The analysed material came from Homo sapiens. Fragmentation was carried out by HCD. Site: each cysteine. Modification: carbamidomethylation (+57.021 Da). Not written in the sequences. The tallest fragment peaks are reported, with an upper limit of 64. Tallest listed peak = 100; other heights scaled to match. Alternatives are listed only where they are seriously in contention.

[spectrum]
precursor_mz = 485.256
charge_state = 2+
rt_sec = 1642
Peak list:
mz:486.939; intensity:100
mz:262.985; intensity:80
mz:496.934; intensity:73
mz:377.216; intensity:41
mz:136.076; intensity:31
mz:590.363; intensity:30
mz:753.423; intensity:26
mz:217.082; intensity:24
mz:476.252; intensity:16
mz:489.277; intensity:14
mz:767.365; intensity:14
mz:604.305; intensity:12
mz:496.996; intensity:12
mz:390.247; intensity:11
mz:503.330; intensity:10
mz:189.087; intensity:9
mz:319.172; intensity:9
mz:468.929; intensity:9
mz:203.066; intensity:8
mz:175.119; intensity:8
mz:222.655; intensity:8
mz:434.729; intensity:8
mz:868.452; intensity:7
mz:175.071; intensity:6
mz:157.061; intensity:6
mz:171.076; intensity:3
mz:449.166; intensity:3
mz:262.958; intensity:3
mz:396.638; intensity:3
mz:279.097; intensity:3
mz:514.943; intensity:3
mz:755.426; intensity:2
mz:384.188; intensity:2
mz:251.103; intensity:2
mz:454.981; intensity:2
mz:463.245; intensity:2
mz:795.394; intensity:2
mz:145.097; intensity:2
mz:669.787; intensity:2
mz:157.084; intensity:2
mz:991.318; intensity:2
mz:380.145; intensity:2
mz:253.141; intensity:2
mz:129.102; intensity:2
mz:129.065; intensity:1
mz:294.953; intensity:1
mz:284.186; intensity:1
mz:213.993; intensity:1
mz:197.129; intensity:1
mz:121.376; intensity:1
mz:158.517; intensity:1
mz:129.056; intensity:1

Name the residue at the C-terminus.
Arginine (R)

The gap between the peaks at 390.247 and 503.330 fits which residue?
The separation is 113.083, consistent with leucine or isoleucine (L/I) at residue mass 113.084.

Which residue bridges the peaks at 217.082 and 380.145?
The step is 163.063; tyrosine (Y) has residue mass 163.063 and matches it.

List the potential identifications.
TDYSISKR
P(correct): 90%

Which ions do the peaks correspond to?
{"136.076": "imm. Y", "175.119": "y1", "189.087": "a2", "217.082": "b2", "377.216": "y6^2", "380.145": "b3", "390.247": "y3", "434.729": "y7^2", "449.166": "b4-H2O", "476.252": "precursor-H2O^2", "503.330": "y4", "590.363": "y5", "753.423": "y6", "795.394": "b7", "868.452": "y7"}

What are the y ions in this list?
y1, y3, y4, y5, y6 and y7.

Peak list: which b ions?
b2, b3 and b7.

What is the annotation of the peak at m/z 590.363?
At m/z 590.363: y5, corresponding to the last 5 residues (SISKR), charge 1+.

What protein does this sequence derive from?
eIF-2-alpha kinase GCN2 (EIF2AK4, Q9P2K8), residues 442 to 449.